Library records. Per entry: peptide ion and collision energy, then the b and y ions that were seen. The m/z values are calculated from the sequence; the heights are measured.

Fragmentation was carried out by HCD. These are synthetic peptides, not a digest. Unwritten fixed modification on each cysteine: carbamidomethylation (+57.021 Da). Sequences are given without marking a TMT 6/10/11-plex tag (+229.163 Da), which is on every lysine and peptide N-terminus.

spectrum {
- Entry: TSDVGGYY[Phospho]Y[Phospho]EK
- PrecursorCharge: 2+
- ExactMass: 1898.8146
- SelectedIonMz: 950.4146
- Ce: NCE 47
331.218;0.22 <b1>
376.276;0.29 <y1>
418.250;0.13 <b2>
505.318;0.11 <y2>
533.277;1.00 <b3>
632.345;0.07 <b4>
689.367;0.11 <b5>
746.388;0.15 <b6>
748.348;0.03 <y3>
909.452;0.07 <b7>
1152.481;0.02 <b8>
}

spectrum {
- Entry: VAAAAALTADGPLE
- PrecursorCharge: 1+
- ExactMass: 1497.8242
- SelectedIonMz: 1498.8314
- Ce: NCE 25
329.239;0.03 <b1>
400.276;0.07 <b2>
471.313;0.08 <b3>
542.350;0.19 <b4>
613.387;0.29 <b5>
684.424;0.36 <b6>
797.508;0.59 <b7>
898.556;0.41 <b8>
969.593;0.11 <b9>
1084.620;1.00 <b10>
1141.641;0.31 <b11>
1351.778;0.16 <b13>
}

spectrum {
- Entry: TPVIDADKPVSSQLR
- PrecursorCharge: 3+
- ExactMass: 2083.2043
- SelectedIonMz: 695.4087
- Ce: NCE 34
175.119;0.13 <y1>
288.203;0.01 <y2>
331.218;0.44 <b1>
503.294;0.02 <y4>
527.339;0.07 <b3>
572.356;1.00 <y8++>
590.326;0.03 <y5>
629.869;0.03 <y9++>
640.423;0.04 <b4>
649.890;0.27 <b8++>
665.388;0.68 <y10++>
689.394;0.29 <y6>
698.416;0.01 <b9++>
722.901;0.05 <y11++>
747.950;0.05 <b10++>
755.450;0.28 <b5>
779.444;0.05 <y12++>
786.447;0.16 <y7>
791.466;0.03 <b11++>
826.487;0.03 <b6>
828.978;0.01 <y13++>
834.982;0.03 <b12++>
877.504;0.64 <y14++>
899.012;0.08 <b13++>
941.514;0.23 <b7>
955.554;0.10 <b14++>
1143.705;0.03 <y8>
1444.796;0.01 <y11>
}